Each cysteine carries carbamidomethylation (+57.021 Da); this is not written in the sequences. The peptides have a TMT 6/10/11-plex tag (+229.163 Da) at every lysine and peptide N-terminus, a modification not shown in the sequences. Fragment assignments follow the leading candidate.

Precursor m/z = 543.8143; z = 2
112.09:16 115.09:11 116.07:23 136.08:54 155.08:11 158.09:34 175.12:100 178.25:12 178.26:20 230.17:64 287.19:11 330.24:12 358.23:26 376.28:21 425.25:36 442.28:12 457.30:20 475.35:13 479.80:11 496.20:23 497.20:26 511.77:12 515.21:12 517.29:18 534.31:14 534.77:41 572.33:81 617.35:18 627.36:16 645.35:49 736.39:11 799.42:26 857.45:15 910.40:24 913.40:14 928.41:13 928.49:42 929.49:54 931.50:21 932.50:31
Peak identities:
112.09  immonium R-NH3
158.09  y1-NH3
175.12  y1
230.17  cleaved tag
425.25  y4-NH3
442.28  y4
517.29  b3
617.35  a4
627.36  y6
645.35  b4
799.42  b6
Rank 1: TEGQPGLR
Confidence: very strong, 99%
PTMs: only the fixed ones
Formula: C43[13C]4H80N13[15N]O15
Precursor error: +10.0 ppm
Explained intensity: 36%
Backbone bonds with an ion: 5 of 7
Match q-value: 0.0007
Protein match: ABC transporter related (Dhaf_2359, B8FTF5)
Location: 329-336
Measured neutral mass: 1085.614 Da
Residues whose order the peaks leave open: T1-E2, P5-G6

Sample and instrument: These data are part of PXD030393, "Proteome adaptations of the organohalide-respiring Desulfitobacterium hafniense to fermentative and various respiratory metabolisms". The sample was taken from Desulfitobacterium hafniense DCB-2. Desulfitobacterium hafniense strain DCB-2 was grown in six conditions (pyruvate fermentation and five respiratory combinations of electron donors: pyruvate, lactate, H2; and acceptors: fumarate, the organohalide 3-chloro-4-hydroxyphenylacetate) to identify proteins linked to each energy metabolism. Triplicate cultures (18 samples) were split over two TMT10plex sets with a pooled bridge channel, each set fractionated into 12 OFF-Gel fractions. Conditions of this sample: strain: DCB-2; material: cells; extract: OFF-Gel peptide fraction; fraction: 07. Enzyme used for proteolysis: trypsin. Measured on Orbitrap Fusion Lumos (HCD).